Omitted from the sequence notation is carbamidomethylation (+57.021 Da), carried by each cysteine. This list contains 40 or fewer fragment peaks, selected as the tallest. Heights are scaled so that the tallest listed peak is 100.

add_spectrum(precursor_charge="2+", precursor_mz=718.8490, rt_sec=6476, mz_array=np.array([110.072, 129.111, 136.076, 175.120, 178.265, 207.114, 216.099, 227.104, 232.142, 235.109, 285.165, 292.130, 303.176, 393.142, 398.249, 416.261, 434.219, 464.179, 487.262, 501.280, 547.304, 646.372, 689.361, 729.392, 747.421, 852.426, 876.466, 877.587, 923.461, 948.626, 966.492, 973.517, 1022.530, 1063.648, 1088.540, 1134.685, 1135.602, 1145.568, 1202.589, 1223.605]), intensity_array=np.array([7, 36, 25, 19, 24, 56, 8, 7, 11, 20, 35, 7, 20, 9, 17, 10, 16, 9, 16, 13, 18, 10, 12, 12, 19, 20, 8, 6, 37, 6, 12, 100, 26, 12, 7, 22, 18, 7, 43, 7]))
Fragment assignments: 136.076: Imm-Y; 175.120: y1; 207.114: a2; 227.104: internal PE; 232.142: y2; 235.109: b2; 292.130: b3; 393.142: internal YGGD; 434.219: y4; 464.179: b5; 487.262: y9²⁺; 547.304: y5; 646.372: y6; 747.421: y7; 876.466: y8; 973.517: y9; 1088.540: y10; 1145.568: y11; 1202.589: y12
Match: AYGGDPETVIAMGR (confidence 99%)
Molecular formula: C61H97N17O21S
Calculated mass: 1435.6766 Da
Error: +4.8 ppm
Matched intensity: 53%
Bonds covered: 11 of 13
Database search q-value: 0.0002
Source protein: beta-N-acetylhexosaminidase (RHE_CH01820, Q2K973)
Protein's organism: Rhizobium etli

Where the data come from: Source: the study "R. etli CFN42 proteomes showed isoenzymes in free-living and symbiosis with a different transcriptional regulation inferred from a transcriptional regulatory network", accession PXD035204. The biological material was derived from Rhizobium etli CFN 42. Proteolysis: trypsin. Data were collected with HCD fragmentation on LTQ.